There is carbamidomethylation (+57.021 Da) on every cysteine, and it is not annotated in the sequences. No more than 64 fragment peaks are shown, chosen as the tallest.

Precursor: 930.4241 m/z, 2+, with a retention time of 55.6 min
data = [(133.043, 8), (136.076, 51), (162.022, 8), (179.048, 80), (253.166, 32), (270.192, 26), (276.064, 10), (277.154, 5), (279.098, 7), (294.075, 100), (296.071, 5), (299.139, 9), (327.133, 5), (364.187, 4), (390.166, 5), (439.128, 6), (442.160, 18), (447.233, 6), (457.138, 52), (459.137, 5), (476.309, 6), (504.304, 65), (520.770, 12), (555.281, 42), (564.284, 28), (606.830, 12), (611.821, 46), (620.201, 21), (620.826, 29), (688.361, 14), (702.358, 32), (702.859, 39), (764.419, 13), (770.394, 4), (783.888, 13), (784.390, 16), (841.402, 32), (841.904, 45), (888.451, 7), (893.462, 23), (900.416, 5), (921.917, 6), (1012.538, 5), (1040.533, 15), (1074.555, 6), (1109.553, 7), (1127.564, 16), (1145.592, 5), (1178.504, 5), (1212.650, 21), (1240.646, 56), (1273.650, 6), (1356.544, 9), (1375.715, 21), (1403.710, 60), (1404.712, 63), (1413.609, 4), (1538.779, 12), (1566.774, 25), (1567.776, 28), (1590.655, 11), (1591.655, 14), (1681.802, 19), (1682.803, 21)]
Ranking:
1. LRPHPYEFSLYYDC (confidence 99%)
Modifications: only the fixed ones; Chemical formula: C87H118N20O24S; Precursor error: -0.6 ppm; Bonds covered: 10 of 13; Residues whose order the peaks leave open: L1-R2, P3-H4, P5-Y6
Annotated peaks:
179.048	y1
294.075	y2
457.138	y3
620.201	y4
1356.544	y10
1590.655	y12
270.192	b2
504.304	b4
764.419	b6
893.462	b7
447.233	b7++
1040.533	b8
520.770	b8++
1127.564	b9
564.284	b9++
1240.646	b10
620.826	b10++
1403.710	b11
702.358	b11++
1566.774	b12
783.888	b12++
1681.802	b13
841.402	b13++
276.064	y2-H2O
439.128	y3-H2O
253.166	b2-NH3
1109.553	b9-H2O
555.281	b9-H2O++
611.821	b10-H2O++
476.309	a4
1012.538	a8
1212.650	a10
1375.715	a11
1538.779	a12
921.917	p-NH3++
277.154	int LY
279.098	int YD
299.139	int YY-CO
327.133	int YY
364.187	int SLY
390.166	int PYE
442.160	int YYD
133.043	imm(C(cam))
136.076	imm(Y)
702.859	b11++ M+1
784.390	b12++ M+1
841.904	b13++ M+1
1404.712	b11 M+1
1567.776	b12 M+1
1591.655	y12 M+1
1682.803	b13 M+1
Another precursor seems to contribute: GDVSEVQASVSAGIEAANR (2+, m/z 930.46): y9 888.451, y11 1074.555, y12 1145.592, y13 1273.650

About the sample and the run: Organism(s): Synechocystis sp. PCC 6803 substr. GT-S. Sample details: treatment: BS3 chemical cross-linking. The protein sample was treated with trypsin for digestion. Acquisition was done on Q Exactive HF.